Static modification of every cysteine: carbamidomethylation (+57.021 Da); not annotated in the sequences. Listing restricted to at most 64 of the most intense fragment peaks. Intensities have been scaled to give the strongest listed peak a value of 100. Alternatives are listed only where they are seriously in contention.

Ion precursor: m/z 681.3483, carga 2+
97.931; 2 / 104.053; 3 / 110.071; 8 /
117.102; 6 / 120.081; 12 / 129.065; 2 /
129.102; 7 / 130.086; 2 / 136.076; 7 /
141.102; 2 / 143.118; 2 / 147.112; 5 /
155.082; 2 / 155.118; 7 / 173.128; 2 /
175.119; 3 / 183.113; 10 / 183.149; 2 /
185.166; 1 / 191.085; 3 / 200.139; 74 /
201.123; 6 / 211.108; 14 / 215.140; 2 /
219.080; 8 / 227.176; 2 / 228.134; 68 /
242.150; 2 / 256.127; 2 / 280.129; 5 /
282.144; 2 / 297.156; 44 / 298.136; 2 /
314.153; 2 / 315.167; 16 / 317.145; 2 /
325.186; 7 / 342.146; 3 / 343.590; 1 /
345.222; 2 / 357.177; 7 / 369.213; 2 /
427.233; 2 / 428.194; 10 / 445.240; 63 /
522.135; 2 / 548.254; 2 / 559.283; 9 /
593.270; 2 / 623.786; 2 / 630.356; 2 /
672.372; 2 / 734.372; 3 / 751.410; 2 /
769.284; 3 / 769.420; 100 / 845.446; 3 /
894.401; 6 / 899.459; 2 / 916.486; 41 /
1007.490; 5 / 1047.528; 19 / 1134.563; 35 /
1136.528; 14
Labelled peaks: imm. M = 104.053 | imm. F = 120.081 | y1-H2O = 129.102 | y1-NH3 = 130.086 | y1 = 147.112 | int. PG = 155.082 | int. LS-CO = 173.128 | int. LS-H2O = 183.113 | int. SM-CO = 191.085 | a2 = 200.139 | int. LS = 201.123 | b2-NH3 = 211.108 | int. SM = 219.080 | b2 = 228.134 | b3-H2O = 297.156 | b3-NH3 = 298.136 | b3 = 315.167 | int. PLN = 325.186 | y5-H2O = 427.233 | b4-H2O = 428.194 | y5 = 445.240 | y6 = 559.283 | b5 = 593.270 | y7 = 672.372 | y8-H2O = 751.410 | y8 = 769.420 | y9 = 916.486 | y10 = 1047.528 | y11 = 1134.563
Top hit: NLSMFPLNPGGSK
Conf.: 99%
Modifications: none
Molecular formula: C60H96N16O18S
Explained intensity: 82%
Backbone bonds with an ion: 8 of 12
From protein: Arginine kinase 1 (NEMVEDRAFT_v1g79604, A7RER2)
Residues: 154-166
Species: Nematostella vectensis
Observed mass: 1360.682 Da

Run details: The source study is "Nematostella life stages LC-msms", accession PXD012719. The sample was prepared from Nematostella vectensis. Digested with trypsin. Measured on Q Exactive. Peaks come from MaxQuant's processed lists, in which most multiply charged fragments are given as 1+.